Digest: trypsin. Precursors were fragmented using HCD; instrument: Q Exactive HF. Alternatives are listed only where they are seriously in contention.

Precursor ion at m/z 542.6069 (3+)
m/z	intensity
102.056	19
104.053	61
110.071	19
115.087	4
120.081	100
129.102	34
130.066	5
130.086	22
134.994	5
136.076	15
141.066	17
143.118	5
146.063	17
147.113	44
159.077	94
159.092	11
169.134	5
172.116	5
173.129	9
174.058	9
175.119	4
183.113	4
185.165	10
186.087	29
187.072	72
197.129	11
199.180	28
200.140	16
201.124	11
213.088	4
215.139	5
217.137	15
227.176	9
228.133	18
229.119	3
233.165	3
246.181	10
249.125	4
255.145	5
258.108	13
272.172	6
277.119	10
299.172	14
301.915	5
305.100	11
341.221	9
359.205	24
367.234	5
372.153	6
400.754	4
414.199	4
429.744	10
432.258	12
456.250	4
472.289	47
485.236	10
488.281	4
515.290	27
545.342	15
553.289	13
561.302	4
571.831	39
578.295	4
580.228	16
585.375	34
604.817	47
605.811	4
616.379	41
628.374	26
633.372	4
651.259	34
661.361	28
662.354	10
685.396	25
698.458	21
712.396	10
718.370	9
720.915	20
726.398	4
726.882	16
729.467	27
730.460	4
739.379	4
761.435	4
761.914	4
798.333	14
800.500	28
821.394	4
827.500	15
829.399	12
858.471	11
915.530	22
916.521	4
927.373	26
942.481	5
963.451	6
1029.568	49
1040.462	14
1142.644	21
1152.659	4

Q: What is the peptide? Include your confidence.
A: [+42.0106]-MMLSTEGREGFVVK (prob. 0.99)

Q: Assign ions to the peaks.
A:
| m/z | ion |
|---|---|
| 147.113 | y(1) |
| 246.181 | y(2) |
| 173.129 | y(3)²⁺ |
| 561.302 | y(10)²⁺ |
| 604.817 | y(11)²⁺ |
| 661.361 | y(12)²⁺ |
| 726.882 | y(13)²⁺ |
| 174.058 | b(1) |
| 305.100 | b(2) |
| 129.102 | y(1)-H2O |
| 130.086 | y(1)-NH3 |
| 718.370 | y(13)-NH3²⁺ |
| 146.063 | a(1) |
| 102.056 | imm(E) |
| 104.053 | imm(M) |
| 120.081 | imm(F) |
Another precursor seems to contribute: DAANLLNDALAIREK, 3+, precursor 542.97. Ions: b(2) 187.072, b(3) 258.108, b(4) 372.153, y(3) 432.258, b(5) 485.236, y(4) 545.342, y(5) 616.379, y(6) 729.467, y(7) 800.500, y(8) 915.530, y(9) 1029.568